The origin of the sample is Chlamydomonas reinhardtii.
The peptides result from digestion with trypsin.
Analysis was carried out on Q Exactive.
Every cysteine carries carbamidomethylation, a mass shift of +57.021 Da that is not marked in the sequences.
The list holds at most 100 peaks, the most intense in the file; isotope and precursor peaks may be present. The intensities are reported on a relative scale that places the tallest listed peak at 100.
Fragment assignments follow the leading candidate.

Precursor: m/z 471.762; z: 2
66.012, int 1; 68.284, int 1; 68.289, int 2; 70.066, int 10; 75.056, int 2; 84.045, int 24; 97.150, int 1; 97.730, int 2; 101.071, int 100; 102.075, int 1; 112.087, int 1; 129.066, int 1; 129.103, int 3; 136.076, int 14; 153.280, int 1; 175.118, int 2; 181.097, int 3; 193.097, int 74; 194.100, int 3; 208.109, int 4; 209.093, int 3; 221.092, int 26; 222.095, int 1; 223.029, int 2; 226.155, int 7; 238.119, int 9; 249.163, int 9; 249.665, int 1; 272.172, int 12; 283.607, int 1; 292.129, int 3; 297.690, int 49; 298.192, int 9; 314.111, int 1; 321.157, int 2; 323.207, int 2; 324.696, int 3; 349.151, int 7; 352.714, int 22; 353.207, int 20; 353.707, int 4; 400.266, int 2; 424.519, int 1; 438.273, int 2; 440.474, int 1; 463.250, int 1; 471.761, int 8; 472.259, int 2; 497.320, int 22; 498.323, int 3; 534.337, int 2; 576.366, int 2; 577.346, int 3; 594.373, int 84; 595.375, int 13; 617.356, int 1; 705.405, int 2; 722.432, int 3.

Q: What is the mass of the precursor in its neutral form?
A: Multiplying (m/z − 1.00728) by 2 gives a neutral mass of 941.509 Da.

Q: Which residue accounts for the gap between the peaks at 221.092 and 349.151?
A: Spacing 128.059 -> glutamine (Q), residue mass 128.059.

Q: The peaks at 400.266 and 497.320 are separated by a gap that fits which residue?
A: The difference is 97.054, which corresponds to proline (P), residue mass 97.053.

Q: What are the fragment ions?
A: y1 175.118, y2 272.172, y3 400.266, y4 497.320, y4^2 249.163, y5 594.373, y5^2 297.690, y6 722.432, b2 221.092, b3 349.151, y5-17 577.346, y6-17 705.405, y6-17^2 353.207, a2 193.097, a3 321.157, precursor-17^2 463.250, precursor^2 471.761, int. PK 226.155, int. YQ 292.129, int. PPK 323.207, immonium P 70.066, immonium Q-17 84.045, immonium Q 101.071, immonium R-17 112.087, immonium Y 136.076, immonium Q 13C 102.075, a2 13C 194.100, b2 13C 222.095, y4^2 13C 249.665, y5^2 13C 298.192, y6-17^2 13C 353.707, precursor^2 13C 472.259, y4 13C 498.323, y5 13C 595.375

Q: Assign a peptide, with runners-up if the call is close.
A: GYQPPKPR [99%]

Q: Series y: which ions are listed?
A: y1, y2, y3, y4, y5 and y6.